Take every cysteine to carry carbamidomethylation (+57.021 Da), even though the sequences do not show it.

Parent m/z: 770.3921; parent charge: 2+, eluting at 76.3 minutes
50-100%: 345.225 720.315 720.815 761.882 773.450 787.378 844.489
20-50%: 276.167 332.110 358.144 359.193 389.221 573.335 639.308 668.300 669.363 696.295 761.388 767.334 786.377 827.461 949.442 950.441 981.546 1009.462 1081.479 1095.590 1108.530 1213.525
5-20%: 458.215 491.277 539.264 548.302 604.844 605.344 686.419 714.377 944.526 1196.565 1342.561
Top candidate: SDELNHASIIDGIR (firm)
Modified residues: none; Elemental formula: C64H106N20O24; Monoisotopic mass: 1538.7689 Da; Cleavages seen: 9 of 13; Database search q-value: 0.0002; Specificity: one end was not made by the enzyme; Residues whose order the peaks leave open: S1-D2, I10-D11, G12-R14
Fragment annotation:
332.11,b3
345.23,y3
491.28,y9^2+
548.30,y10^2+
573.34,y5
604.84,y11^2+
605.34,y11^2+ isotope
668.30,a6
669.36,y12^2+
686.42,y6
696.30,b6
761.39,precursor-H2O^2+
761.88,precursor-NH3^2+
767.33,b7
773.45,y7
827.46,y8-NH3
844.49,y8
949.44,b9-H2O
950.44,b9-H2O isotope
981.55,y9
1095.59,y10

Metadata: Species: Adineta vaga. The sample: material: whole animal soluble protein extract. Enzyme: trypsin. The experiment used timsTOF Pro as its mass spectrometer.